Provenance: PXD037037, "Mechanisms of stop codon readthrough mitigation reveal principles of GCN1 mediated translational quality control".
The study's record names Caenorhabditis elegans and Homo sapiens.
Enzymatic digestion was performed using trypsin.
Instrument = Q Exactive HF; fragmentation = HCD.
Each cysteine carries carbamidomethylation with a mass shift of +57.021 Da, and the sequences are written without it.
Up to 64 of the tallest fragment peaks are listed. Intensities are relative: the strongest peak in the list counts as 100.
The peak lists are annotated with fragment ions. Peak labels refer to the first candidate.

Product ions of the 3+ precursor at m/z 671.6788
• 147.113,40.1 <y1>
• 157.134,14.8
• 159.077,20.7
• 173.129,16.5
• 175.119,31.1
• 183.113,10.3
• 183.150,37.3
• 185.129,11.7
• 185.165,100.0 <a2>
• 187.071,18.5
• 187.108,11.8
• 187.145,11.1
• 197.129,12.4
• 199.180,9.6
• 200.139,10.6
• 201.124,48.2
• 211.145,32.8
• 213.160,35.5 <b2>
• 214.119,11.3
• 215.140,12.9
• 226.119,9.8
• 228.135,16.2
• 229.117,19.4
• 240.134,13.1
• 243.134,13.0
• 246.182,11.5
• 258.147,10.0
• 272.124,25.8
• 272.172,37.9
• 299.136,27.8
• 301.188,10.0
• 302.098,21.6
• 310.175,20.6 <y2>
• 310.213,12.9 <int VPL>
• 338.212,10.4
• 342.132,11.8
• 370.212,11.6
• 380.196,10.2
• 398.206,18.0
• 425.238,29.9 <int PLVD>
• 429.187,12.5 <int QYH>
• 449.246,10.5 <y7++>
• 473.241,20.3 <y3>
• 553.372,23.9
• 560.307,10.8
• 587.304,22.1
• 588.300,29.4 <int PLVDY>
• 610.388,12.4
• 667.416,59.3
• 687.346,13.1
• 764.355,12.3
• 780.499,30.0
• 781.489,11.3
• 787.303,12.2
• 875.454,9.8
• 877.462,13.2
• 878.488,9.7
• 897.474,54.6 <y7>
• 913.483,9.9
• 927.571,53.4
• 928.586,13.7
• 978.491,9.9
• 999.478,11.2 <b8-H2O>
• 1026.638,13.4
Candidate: LVQYHQM[+15.9949]TVPLVDYYK
Confidence in the match: 0.90
PTMs: oxidation on M7; Molecular formula: C94H141N21O26S; Monoisotopic mass: 2012.0077 Da; Explained intensity: 29%; Bond coverage: 5 of 15; Protein: Adenylate kinase (let-754, P34346); Location: 198-213; Taxon: Caenorhabditis elegans; Observed mass: 2012.015 Da
Further peaks fit a co-eluting peptide: GTGTVFLGGPPLVK/2 at m/z 671.89, with b2 159.077, y2 246.182, y5 553.372, y7 667.416, y8 780.499, y9 927.571, y10 1026.638